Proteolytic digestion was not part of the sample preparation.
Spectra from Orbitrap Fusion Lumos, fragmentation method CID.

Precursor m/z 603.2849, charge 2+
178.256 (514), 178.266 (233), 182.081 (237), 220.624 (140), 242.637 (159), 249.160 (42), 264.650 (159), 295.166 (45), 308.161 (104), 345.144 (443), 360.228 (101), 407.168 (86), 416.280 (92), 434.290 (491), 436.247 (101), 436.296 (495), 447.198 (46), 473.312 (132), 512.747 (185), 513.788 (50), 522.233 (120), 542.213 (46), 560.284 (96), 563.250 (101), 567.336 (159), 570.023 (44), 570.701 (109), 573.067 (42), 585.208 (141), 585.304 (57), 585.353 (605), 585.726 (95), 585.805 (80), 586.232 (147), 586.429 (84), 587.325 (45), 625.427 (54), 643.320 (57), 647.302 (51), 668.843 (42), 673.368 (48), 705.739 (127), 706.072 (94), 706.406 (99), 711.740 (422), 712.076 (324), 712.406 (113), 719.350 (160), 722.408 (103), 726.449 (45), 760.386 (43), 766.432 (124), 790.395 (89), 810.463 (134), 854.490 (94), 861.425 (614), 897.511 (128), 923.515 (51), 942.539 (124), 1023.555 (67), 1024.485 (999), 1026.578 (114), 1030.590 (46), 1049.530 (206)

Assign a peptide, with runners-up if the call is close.
#1 (-17.03)-QEVFRFAYY (confidence 99%)

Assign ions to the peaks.
b8 1024.49
b7 861.43
y2 345.14
y1 182.08
b8^2 512.75
y5 719.35
y4 563.25
b6 790.40
b5 643.32

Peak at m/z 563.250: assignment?
The peak at m/z 563.250 comes from y4, that is, the last 4 residues (FAYY), charge 1+.

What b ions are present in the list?
b5, b6, b7 and b8.

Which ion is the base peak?
The peak at m/z 1024.485 comes from b8, that is, the first 8 residues (QEVFRFAY), charge 1+.